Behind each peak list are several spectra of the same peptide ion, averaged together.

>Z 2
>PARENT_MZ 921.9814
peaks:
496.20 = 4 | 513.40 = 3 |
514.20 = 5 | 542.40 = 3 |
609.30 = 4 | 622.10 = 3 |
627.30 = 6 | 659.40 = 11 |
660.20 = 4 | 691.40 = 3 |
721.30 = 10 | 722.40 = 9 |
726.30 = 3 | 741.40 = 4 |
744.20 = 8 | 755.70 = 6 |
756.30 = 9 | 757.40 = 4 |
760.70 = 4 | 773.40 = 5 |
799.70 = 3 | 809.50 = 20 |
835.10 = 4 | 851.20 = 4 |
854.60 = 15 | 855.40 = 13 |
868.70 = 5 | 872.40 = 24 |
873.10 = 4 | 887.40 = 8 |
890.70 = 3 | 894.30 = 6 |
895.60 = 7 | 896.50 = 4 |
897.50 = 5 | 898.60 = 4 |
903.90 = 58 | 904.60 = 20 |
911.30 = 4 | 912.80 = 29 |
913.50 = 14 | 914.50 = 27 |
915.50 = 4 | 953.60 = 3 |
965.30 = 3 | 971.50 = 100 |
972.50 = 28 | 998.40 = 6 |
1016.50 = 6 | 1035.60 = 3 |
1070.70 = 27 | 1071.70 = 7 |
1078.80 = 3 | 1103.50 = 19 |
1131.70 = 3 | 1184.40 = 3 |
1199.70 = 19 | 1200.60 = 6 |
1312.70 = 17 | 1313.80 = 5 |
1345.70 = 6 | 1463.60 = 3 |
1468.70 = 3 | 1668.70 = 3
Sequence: QSDTVLEVGPGTGNLTVR
Confidence: secure, 99%
Other possibilities: none close
Mods: none; Elemental formula: C77H131N23O29; Theoretical neutral mass: 1841.9483 Da; Matched intensity: 53%; Backbone bonds with an ion: 8 of 17; Protein: Dimethyladenosine transferase (dim1, Q9USU2); Species: Schizosaccharomyces pombe
Identified fragments:
* 659.40 = y6
* 914.50 = y9 +PGT
* 971.50 = y10 +G
* 1070.70 = y11 +V
* 1199.70 = y12 +E
* 1312.70 = y13 +L
* 773.40 = b7
* 872.40 = b8 +V
* 1468.70 = b15
* 1668.70 = b17 +TV
* 897.50 = y9-NH3
* 953.60 = y10-H2O
* 514.20 = b5-NH3
* 627.30 = b6-NH3
* 756.30 = b7-NH3
* 912.80 = parent-H2O++
* 757.40 = b7-NH3 isotope
* 898.60 = y9-NH3 isotope
* 915.50 = y9 isotope
* 972.50 = y10 isotope
* 1071.70 = y11 isotope
* 1200.60 = y12 isotope
* 1313.80 = y13 isotope

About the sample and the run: The sample material stems from Schizosaccharomyces pombe. For these spectra the fragmentation method was CID. Fragments were measured at unit resolution, so match them within 0.5 m/z.